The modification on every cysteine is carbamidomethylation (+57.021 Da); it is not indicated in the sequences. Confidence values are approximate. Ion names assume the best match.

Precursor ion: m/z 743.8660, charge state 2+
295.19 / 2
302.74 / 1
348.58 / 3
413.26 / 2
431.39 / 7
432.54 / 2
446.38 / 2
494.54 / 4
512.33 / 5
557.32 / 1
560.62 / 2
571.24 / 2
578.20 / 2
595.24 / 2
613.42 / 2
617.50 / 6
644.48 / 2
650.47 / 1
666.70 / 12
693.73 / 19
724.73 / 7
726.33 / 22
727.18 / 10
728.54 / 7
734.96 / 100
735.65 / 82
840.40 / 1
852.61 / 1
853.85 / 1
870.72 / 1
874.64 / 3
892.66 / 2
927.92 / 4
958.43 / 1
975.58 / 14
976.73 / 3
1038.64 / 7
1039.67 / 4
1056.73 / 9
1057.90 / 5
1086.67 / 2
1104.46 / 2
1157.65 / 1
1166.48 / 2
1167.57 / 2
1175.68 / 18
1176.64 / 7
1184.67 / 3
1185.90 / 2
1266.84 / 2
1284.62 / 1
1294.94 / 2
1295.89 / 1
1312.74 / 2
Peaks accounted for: y3 431.39, y5 617.50, y7 874.64, y8 975.58, y10 1175.68, y11^2 666.70, b4 512.33, b9 1056.73, b10 1184.67, b11 1312.74, y6-NH3 728.54, b4-H2O 494.54, b9-H2O 1038.64, precursor-H2O^2 734.96, y3+i 432.54, y8+i 976.73, b9+i 1057.90, y10+i 1176.64
Likeliest peptide: (ac)-LRAETEQGEQQR - 90%
Chemical formula: C59H99N21O24
Mass error: +0.2 ppm
Bonds covered: 8 of 11
Protein: Plectin (PLEC, Q15149)
Protein positions: 1855-1866
Species: Homo sapiens
Observed mass: 1485.717 Da
Order not fixed by the main ion series: A3-E4, E6-Q7, G8-E9

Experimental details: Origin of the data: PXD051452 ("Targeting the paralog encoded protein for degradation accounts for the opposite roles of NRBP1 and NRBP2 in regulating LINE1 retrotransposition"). Sample organism: Homo sapiens. The peptides result from digestion with trypsin. Expect fragment mass errors of up to 0.5 m/z.